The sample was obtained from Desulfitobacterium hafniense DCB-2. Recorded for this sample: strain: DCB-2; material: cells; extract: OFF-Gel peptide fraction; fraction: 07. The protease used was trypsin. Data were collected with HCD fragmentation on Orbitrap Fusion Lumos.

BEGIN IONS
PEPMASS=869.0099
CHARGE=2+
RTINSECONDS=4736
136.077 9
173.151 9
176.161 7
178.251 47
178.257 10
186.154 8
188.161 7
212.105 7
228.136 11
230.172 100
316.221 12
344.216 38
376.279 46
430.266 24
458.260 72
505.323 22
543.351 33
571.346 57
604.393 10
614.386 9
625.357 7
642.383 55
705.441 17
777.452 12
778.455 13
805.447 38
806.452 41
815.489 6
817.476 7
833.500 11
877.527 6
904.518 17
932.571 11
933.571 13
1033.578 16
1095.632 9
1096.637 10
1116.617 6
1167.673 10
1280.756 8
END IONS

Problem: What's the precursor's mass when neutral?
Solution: Computed: 1736.005 Da. Method: (m/z − 1.00728) × 2.

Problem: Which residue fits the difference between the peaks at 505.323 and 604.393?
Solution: Gap: 99.070 | Match: valine (V) | Residue mass: 99.068

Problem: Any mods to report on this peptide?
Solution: Yes, the peptide has a TMT 6/10/11-plex tag on the N-terminus and a TMT 6/10/11-plex tag on K11.

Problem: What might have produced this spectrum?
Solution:
#1 (tmt)-NNLAYVQTVEK(tmt)	99%

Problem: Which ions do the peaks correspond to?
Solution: 230.17 is cleaved tag, 458.26 is b2, 571.35 is b3, 642.38 is b4, 376.28 is y1, 344.22 is b1, 805.45 is b5, 543.35 is a3, 430.27 is a2, 505.32 is y2, 904.52 is b6, 705.44 is y4, 933.57 is y6 isotope, 777.45 is a5, 316.22 is a1, 932.57 is y6, 228.14 is internal NL, 833.50 is y5, 604.39 is y3, 1096.64 is y7 isotope, 614.39 is a4, 136.08 is imm Y, 1095.63 is y7, 625.36 is b4-NH3, 815.49 is y5-H2O

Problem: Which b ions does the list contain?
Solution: b1, b2, b3, b4, b5 and b6.

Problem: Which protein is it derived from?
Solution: NADH-quinone oxidoreductase subunit D (nuoD, Q24UB8), residues 79 to 89.

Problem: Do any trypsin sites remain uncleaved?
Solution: No.

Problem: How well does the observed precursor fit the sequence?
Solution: A theoretical m/z of 869.0010 puts the error at +10.3 ppm.